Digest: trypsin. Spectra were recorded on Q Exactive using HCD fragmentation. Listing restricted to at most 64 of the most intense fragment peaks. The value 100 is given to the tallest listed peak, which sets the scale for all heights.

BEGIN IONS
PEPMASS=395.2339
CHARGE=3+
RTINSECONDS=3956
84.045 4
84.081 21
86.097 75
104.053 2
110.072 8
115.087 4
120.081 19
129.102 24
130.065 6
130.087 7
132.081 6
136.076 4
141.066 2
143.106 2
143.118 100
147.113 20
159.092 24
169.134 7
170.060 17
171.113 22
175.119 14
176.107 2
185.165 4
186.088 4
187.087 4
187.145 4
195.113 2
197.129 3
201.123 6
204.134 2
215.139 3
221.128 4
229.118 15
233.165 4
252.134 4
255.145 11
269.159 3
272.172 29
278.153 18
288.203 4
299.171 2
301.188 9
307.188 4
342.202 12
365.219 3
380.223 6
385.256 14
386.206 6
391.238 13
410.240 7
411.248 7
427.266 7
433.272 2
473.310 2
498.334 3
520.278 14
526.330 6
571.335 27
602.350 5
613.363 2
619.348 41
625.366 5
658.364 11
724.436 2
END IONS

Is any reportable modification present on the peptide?
No, there is none to report.

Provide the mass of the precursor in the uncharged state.
First m/z − 1.00728, then × 3: 1182.680 Da.

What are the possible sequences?
KIGQVSWIPR - 90%

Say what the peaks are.
* 84.045 = Imm-Q-NH3
* 84.081 = Imm-K-NH3
* 86.097 = Imm-L/I
* 159.092 = Imm-W
* 175.119 = y1
* 255.145 = y2-NH3
* 272.172 = y2
* 299.171 = internal-IGQ
* 307.188 = b6(2+)
* 385.256 = y3
* 410.240 = b4-NH3
* 427.266 = b4
* 526.330 = b5
* 571.335 = y4
* 613.363 = b6
* 658.364 = y5